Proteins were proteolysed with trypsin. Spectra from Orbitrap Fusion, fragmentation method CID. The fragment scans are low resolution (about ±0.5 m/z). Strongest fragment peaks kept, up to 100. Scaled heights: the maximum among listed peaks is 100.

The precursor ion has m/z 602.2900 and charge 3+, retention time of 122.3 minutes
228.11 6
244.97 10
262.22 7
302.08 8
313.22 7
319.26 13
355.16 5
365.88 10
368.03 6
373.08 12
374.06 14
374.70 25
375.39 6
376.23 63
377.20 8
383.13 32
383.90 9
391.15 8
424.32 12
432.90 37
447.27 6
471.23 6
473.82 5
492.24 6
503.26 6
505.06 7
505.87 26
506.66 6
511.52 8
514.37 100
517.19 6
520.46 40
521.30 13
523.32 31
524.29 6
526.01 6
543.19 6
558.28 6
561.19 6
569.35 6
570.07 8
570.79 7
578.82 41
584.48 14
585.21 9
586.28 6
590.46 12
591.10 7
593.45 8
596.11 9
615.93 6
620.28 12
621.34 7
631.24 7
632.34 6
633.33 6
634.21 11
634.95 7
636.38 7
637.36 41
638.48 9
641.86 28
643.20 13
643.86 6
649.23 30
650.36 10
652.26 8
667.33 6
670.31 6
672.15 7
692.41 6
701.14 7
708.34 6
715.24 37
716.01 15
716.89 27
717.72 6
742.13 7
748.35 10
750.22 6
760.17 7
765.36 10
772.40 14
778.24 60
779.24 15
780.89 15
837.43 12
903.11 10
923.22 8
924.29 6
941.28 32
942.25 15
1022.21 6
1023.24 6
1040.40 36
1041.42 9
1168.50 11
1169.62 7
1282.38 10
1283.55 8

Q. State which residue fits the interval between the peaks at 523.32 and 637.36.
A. The two peaks differ by 114.04; this matches asparagine (N), residue mass 114.04.

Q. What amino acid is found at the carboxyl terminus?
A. That is lysine (K).

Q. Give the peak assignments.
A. y1 = 376.23; y2 = 523.32; y2^2 = 262.22; y3 = 637.36; y3^2 = 319.26; y4 = 765.36; y4^2 = 383.13; y5^2 = 432.90; y6^2 = 514.37; y7^2 = 578.82; y8^2 = 643.20; y9^2 = 716.89; y10^2 = 780.89; b2 = 244.97; b3 = 373.08; b5 = 649.23; b6 = 778.24; b7 = 941.28; b7^2 = 471.23; b8 = 1040.40; b8^2 = 520.46; b9 = 1168.50; b9^2 = 585.21; b10 = 1282.38; b10^2 = 641.86; b11^2 = 715.24; y4-NH3 = 748.35; b3-H2O = 355.16; b5-H2O = 631.24; a4 = 492.24; y1 M+1 = 377.20; y2 M+1 = 524.29; y3 M+1 = 638.48; b5 M+1 = 650.36; b6 M+1 = 779.24; b7 M+1 = 942.25; b8 M+1 = 1041.42; b9 M+1 = 1169.62; b10 M+1 = 1283.55

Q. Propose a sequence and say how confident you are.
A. {"DEQFEEYVQNFK[TMT6plex]": "confident, 99%"}

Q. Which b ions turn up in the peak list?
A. b2, b3, b5, b6, b7, b8, b9, b10 and b11.

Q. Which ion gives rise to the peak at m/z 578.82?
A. The signal at m/z 578.82 corresponds to y7^2, namely the last 7 residues (EYVQNFK), charge 2+.

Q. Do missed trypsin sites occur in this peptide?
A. It has none.

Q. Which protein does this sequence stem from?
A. Amphiphysin (AMPH, P49418), residues 36 to 47.